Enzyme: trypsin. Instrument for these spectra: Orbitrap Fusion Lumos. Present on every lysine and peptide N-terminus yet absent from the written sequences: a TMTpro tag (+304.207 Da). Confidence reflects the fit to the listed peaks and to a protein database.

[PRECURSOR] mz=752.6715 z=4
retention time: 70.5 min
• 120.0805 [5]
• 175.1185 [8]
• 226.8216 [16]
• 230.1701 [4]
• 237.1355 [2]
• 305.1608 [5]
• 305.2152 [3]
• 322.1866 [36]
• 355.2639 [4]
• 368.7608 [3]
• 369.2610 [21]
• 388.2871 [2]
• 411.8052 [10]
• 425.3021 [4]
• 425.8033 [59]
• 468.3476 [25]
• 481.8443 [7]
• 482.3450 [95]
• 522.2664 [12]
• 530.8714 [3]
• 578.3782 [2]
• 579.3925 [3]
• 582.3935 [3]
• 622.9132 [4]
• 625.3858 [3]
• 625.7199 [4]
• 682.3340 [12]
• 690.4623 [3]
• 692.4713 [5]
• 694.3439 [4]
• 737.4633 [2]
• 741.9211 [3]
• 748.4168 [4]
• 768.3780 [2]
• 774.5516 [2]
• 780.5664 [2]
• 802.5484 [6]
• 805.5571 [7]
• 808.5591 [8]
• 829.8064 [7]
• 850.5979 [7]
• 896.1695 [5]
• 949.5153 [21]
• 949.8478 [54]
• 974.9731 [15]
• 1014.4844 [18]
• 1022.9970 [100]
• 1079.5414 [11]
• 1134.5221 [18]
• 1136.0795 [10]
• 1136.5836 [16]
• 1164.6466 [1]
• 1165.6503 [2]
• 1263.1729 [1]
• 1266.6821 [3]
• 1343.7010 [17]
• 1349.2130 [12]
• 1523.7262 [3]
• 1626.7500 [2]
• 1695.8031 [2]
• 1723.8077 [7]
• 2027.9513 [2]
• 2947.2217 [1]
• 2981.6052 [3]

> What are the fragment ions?
m/z 175.1185: y1+
m/z 322.1866: y2+
m/z 522.2664: y4+
m/z 1134.5221: y10+
m/z 694.3439: y12++
m/z 1022.9970: y18++
m/z 682.3340: y18+++
m/z 1079.5414: y19++
m/z 1136.0795: y20++
m/z 369.2610: b1++
m/z 850.5979: b2+
m/z 425.8033: b2++
m/z 482.3450: b3++
m/z 530.8714: b4++
m/z 579.3925: b5++
m/z 622.9132: b6++
m/z 737.4633: b8++
m/z 625.3858: b11+++
m/z 896.1695: b19+++
m/z 305.1608: y2-NH3+
m/z 2027.9513: y18-NH3+
m/z 1014.4844: y18-NH3++
m/z 748.4168: precursor-NH3++++
m/z 120.0805: immonium F
m/z 305.2152: intact tag
m/z 625.7199: b11+++ iso1
m/z 1136.5836: y20++ iso1

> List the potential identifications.
* KLIPPSQTFPRPAPMSEAEFR 99%

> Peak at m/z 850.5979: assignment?
The signal at m/z 850.5979 is annotated b2+: the first 2 residues (KL), charge 1+.

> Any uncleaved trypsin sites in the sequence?
1 missed: after K1.

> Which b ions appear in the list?
b1, b2, b3, b4, b5, b6, b8, b11 and b19.

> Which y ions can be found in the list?
y1, y2, y4, y10, y12, y18, y19 and y20.